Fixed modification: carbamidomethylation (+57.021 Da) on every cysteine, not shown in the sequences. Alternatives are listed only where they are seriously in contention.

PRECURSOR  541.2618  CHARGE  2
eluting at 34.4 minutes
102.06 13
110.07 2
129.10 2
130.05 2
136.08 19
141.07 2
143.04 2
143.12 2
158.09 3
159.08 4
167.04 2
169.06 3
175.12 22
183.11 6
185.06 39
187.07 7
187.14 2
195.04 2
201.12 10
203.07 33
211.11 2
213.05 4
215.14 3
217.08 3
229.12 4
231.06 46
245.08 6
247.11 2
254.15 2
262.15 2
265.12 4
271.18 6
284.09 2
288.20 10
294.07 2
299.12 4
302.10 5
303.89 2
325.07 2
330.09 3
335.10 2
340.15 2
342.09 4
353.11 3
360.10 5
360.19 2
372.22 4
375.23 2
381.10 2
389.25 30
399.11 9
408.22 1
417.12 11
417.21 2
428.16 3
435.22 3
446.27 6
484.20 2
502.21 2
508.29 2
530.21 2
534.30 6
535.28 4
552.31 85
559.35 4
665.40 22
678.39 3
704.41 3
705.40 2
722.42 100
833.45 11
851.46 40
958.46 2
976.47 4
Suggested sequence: DDEGLYTLR (confidence 0.99)
Chemical formula: C46H72N12O18; Precursor mass error: +0.3 ppm; Cleavages seen: 7 of 8; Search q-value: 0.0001; Protein: Myomesin-2 (MYOM2, P54296); Organism: Homo sapiens; Order not shown by the fragments: none
Fragment assignments: 722.42 = y6 | 552.31 = y4 | 231.06 = b2 | 851.46 = y7 | 203.07 = a2 | 389.25 = y3 | 665.40 = y5 | 175.12 = y1 | 136.08 = imm(Y) | 102.06 = imm(E) | 833.45 = y7-H2O | 417.12 = b4 | 288.20 = y2 | 399.11 = b4-H2O | 187.07 = internal EG | 245.08 = internal DE | 271.18 = y2-NH3 | 534.30 = y4-H2O | 360.10 = b3 | 302.10 = internal DEG | 213.05 = b2-H2O | 159.08 = internal EG-CO | 535.28 = y4-NH3 | 342.09 = b3-H2O | 265.12 = internal YT | 372.22 = y3-NH3 | 217.08 = internal DE-CO | 158.09 = y1-NH3 | 704.41 = y6-H2O | 215.14 = internal TL | 169.06 = internal EG-H2O | 435.22 = internal GLYT | 187.14 = internal TL-CO | 502.21 = a5 | 284.09 = internal DEG-H2O | 247.11 = internal YT-H2O | 705.40 = y6-NH3 | 530.21 = b5

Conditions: Origin (species): Homo sapiens. Sample conditions: material: right atrium biopsy; clinical group: mitral valve regurgitation; fraction: 2. Enzyme: trypsin. Fragmentation by HCD; spectra measured on Q Exactive.